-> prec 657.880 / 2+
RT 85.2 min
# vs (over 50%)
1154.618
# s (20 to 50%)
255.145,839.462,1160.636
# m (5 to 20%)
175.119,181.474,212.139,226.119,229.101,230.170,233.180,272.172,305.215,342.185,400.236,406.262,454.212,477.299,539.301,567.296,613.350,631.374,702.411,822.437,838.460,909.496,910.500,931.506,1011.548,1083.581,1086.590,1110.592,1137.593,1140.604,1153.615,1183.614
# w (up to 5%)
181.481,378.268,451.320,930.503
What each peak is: 175.119 -> y1; 226.119 -> int APG; 255.145 -> y2-NH3; 272.172 -> y2; 305.215 -> intact tag; 342.185 -> int PML; 378.268 -> a1; 406.262 -> b1; 454.212 -> int PGAPM; 477.299 -> b2; 567.296 -> int PGAPML; 613.350 -> y5; 631.374 -> b4; 702.411 -> b5; 838.460 -> y8; 909.496 -> y9; 930.503 -> b7
Sequence: (+304.21)-TAPGAPMLPR
Match confidence: confident, 99%
PTMs: a TMTpro tag on the N-terminus | Elemental formula: C52[13C]7H100N14[15N]2O15S | Bonds covered: 7 of 9 | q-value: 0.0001 | Source protein: Spliceosome associated factor 3, U4/U6 recycling protein (Sart3, Q9JLI8) | Residues the ladder does not order: P3-G4, P6-M7

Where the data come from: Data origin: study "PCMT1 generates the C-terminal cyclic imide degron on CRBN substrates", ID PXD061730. The study covers Homo sapiens and Mus musculus. Sample conditions: run type: fraction series; material: hippocampus; tmt channels: wild type and Crbn knockout mice (4 each); fraction: 14. Protease for the digest: trypsin. Precursors were fragmented using HCD; instrument: Orbitrap Eclipse.